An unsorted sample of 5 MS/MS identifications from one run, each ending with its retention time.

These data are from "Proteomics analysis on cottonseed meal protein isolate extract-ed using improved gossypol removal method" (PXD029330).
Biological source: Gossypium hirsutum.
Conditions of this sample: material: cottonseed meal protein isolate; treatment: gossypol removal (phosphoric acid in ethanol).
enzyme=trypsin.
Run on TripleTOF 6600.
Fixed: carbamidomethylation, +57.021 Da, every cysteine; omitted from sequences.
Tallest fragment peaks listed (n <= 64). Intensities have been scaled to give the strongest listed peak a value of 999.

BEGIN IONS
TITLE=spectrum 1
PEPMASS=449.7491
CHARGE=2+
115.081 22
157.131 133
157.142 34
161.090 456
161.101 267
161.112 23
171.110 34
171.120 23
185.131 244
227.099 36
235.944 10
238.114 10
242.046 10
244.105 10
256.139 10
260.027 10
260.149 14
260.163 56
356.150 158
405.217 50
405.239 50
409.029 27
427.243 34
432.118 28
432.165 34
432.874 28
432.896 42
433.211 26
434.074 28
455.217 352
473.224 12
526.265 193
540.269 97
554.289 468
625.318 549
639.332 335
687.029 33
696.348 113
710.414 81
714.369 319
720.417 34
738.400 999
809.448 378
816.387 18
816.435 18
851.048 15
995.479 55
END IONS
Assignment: ALPEEVVAA
Confidence: very likely
Lower-ranked matches: nothing close
Matched peaks:
161.090 → y_2
260.163 → y_3
714.369 → y_7
185.131 → b_2
540.269 → b_5
639.332 → b_6
738.400 → b_7
809.448 → b_8
696.348 → y_7-H2O
157.131 → a_2
710.414 → a_7
455.217 → int PEEV
625.318 → int PEEVVA
Recorded at 42.5 min

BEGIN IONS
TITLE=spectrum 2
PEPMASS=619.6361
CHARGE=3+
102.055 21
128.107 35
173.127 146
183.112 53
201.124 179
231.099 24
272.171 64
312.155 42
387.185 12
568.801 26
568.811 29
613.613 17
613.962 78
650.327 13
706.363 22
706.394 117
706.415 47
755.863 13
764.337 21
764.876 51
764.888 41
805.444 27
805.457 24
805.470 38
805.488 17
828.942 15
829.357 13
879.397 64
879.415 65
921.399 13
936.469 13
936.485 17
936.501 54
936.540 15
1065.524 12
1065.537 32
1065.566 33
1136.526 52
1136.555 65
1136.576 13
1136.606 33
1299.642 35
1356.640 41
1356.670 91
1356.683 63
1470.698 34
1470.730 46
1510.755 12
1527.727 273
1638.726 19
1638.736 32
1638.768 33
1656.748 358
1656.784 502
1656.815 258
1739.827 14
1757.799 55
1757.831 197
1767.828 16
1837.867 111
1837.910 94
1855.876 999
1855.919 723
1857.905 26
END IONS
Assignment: VTEGNGYAEMVSPHLPR
Confidence: near certain
Lower-ranked matches: nothing close
Matched peaks:
272.171 → y_2
706.394 → y_6
805.470 → y_7
936.501 → y_8
1065.537 → y_9
1136.576 → y_10
568.801 → y_10^2
1299.642 → y_11
650.327 → y_11^2
1356.670 → y_12
1470.730 → y_13
1527.727 → y_14
1656.784 → y_15
1757.831 → y_16
879.415 → y_16^2
201.124 → b_2
387.185 → b_4
921.399 → b_9
755.863 → y_14-NH3^2
1638.768 → y_15-H2O
1739.827 → y_16-H2O
183.112 → b_2-H2O
312.155 → b_3-H2O
173.127 → a_2
613.962 → p-NH3^3
102.055 → imm E
Recorded at 45.2 min

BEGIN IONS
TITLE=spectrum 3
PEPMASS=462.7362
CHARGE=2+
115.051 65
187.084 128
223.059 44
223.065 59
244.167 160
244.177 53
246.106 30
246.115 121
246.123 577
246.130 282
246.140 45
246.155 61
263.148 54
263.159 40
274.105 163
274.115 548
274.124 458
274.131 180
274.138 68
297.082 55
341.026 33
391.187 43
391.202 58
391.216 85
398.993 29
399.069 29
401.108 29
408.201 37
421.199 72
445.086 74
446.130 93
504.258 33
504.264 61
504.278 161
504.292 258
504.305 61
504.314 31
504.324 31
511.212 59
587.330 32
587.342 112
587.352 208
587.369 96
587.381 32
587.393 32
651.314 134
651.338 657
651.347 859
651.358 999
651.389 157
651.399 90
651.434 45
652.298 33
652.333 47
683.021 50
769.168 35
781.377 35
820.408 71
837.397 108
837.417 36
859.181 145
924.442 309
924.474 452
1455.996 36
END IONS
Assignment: SWFLM[Oxidation]PK
Confidence: near certain
Lower-ranked matches: nothing close
Matched peaks:
244.167 → y_2
391.202 → y_3
504.292 → y_4
651.358 → y_5
837.417 → y_6
274.115 → b_2
820.408 → y_6-NH3
246.123 → a_2
924.474 → p
Recorded at 50.1 min

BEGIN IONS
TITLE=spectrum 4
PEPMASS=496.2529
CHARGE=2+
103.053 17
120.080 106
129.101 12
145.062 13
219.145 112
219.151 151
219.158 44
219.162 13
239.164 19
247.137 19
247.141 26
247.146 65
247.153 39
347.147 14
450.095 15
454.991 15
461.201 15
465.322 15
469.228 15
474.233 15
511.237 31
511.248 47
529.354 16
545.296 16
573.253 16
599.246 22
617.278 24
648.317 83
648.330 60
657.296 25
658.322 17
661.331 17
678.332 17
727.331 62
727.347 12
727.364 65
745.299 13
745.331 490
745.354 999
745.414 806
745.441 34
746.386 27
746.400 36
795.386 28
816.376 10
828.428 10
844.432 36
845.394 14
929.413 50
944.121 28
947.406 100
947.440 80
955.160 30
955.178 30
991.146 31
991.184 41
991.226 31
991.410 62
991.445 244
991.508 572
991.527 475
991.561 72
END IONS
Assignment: FVPHYNSK
Confidence: near certain
Lower-ranked matches: nothing close
Matched peaks:
511.248 → y_4
648.317 → y_5
745.354 → y_6
844.432 → y_7
247.146 → b_2
845.394 → b_7
129.101 → y_1-H2O
727.347 → y_6-H2O
219.151 → a_2
120.080 → imm F
Recorded at 35.3 min

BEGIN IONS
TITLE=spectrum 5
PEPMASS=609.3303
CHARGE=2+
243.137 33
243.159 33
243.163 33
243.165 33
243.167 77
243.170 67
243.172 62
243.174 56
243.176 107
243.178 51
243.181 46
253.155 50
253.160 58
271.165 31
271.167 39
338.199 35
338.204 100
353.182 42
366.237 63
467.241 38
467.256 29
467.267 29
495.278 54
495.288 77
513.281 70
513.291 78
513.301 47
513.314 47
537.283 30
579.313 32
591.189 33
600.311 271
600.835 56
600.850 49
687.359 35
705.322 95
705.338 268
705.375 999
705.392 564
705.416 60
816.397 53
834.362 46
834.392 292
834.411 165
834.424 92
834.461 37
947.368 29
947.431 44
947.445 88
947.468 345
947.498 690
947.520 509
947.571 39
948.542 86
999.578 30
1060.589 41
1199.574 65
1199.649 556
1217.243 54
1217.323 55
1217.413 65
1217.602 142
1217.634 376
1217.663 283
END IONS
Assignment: [Dimethyl]-EILEPAFNTR
Confidence: very likely
Lower-ranked matches: nothing close
Matched peaks:
537.283 → y_4
705.375 → y_6
353.182 → y_6^2
834.411 → y_7
947.498 → y_8
1060.589 → y_9
271.165 → b_2
513.291 → b_4
687.359 → y_6-H2O
816.397 → y_7-H2O
253.155 → b_2-H2O
366.237 → b_3-H2O
495.278 → b_4-H2O
243.170 → a_2
1217.663 → p
Recorded at 49.9 min